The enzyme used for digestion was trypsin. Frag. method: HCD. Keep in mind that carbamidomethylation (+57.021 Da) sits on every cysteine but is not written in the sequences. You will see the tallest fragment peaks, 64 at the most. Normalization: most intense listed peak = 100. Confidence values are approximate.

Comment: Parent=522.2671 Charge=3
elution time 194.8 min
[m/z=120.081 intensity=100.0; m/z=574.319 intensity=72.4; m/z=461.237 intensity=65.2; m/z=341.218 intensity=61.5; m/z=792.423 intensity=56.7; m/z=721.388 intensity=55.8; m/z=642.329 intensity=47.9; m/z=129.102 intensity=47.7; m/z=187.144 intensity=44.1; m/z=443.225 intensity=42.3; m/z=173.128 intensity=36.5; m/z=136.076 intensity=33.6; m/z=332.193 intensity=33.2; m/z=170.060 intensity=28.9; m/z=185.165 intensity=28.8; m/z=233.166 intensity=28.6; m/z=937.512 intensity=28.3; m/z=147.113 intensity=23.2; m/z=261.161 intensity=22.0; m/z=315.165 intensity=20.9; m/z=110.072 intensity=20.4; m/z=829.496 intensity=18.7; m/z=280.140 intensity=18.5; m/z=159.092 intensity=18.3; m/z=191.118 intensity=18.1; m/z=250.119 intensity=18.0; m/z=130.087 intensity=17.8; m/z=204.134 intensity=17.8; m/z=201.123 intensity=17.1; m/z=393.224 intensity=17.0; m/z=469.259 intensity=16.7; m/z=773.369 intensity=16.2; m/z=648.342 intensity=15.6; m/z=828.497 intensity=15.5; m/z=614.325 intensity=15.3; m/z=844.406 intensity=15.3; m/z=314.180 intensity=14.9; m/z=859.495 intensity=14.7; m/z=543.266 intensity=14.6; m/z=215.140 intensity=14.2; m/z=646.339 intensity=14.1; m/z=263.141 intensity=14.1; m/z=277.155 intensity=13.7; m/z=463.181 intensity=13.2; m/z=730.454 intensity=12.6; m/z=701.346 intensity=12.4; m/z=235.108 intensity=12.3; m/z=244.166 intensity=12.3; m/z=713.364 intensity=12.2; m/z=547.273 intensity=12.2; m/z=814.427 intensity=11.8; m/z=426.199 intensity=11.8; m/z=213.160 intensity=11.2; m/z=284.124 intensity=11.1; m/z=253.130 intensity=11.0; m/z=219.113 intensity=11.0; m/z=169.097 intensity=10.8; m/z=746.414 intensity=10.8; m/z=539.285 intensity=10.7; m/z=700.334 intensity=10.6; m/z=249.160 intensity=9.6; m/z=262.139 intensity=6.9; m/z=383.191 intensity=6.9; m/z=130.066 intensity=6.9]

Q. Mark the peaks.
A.
* 147.113 = y1 +K
* 204.134 = y2 +G
* 332.193 = y3 +Q
* 461.237 = y4 +E
* 574.319 = y5 +I
* 721.388 = y6 +F
* 792.423 = y7 +A
* 642.329 = b6
* 773.369 = b7 +M
* 844.406 = b8 +A
* 129.102 = y1-H2O
* 130.087 = y1-NH3
* 314.180 = y3-H2O
* 315.165 = y3-NH3
* 443.225 = y4-H2O
* 191.118 = internal AF-CO
* 219.113 = internal AF
* 233.166 = internal FI-CO
* 261.161 = internal FI
* 284.124 = internal GPE
* 383.191 = internal GPEV
* 120.081 = imm(F)

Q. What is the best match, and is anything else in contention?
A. {"MKGPEVMAFIEQGK": "99%"}

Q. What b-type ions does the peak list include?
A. b6, b7 and b8.

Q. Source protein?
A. Tyrosine-protein kinase ZAP-70 (ZAP70, P43403), residues 543 to 556.

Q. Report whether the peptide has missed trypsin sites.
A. Count: 1. Location: after K2.